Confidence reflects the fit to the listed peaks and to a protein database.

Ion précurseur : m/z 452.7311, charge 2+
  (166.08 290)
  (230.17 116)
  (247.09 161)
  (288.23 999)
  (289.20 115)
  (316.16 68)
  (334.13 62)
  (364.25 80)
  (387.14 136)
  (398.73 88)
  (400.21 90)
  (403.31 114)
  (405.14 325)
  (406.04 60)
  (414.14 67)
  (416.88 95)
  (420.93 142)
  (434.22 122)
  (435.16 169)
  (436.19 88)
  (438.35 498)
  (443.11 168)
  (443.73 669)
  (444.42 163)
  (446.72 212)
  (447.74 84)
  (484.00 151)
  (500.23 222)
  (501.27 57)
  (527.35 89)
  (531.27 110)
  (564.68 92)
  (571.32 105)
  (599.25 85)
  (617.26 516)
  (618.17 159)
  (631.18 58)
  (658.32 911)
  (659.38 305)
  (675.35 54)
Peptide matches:
  VM(ox)SAPDIR [confident, 99%]
Modified residues: oxidation on M2 | Molecular formula: C37H65N11O13S | Mass error: -0.8 ppm | Share of listed intensity explained: 61% | Bond coverage: 4 of 7 | Source protein: Probable GTP-binding protein EngB (engB, Q8X8H0) | Position in protein: 12-19 | Order not fixed by the main ion series: V1-M2, P5-D6, I7-R8
Interpreted peaks:
  (166.08 290) "?"
  (230.17 116) "?"
  (247.09 161) "b2"
  (288.23 999) "y2"
  (289.20 115) "?"
  (316.16 68) "b3-H2O"
  (334.13 62) "b3"
  (364.25 80) "?"
  (387.14 136) "b4-H2O"
  (398.73 88) "?"
  (400.21 90) "?"
  (403.31 114) "y3 or y7++"
  (405.14 325) "b4"
  (406.04 60) "b4 13C"
  (414.14 67) "?"
  (416.88 95) "?"
  (420.93 142) "?"
  (434.22 122) "?"
  (435.16 169) "?"
  (436.19 88) "?"
  (438.35 498) "?"
  (443.11 168) "?"
  (443.73 669) "precursor-H2O++"
  (444.42 163) "?"
  (446.72 212) "?"
  (447.74 84) "?"
  (484.00 151) "?"
  (500.23 222) "y4"
  (501.27 57) "y4 13C"
  (527.35 89) "?"
  (531.27 110) "?"
  (564.68 92) "?"
  (571.32 105) "y5"
  (599.25 85) "b6-H2O"
  (617.26 516) "b6"
  (618.17 159) "b6 13C"
  (631.18 58) "?"
  (658.32 911) "y6"
  (659.38 305) "y6 13C"
  (675.35 54) "?"

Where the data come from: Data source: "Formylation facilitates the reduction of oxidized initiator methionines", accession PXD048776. Derived from Escherichia coli. Experimental condition: method: C18 nanoLC, Orbitrap Fusion Lumos, positive mode, DDA CID. Digest: trypsin. The spectra were recorded with CID fragmentation. Fragment m/z values are accurate only to about 0.5.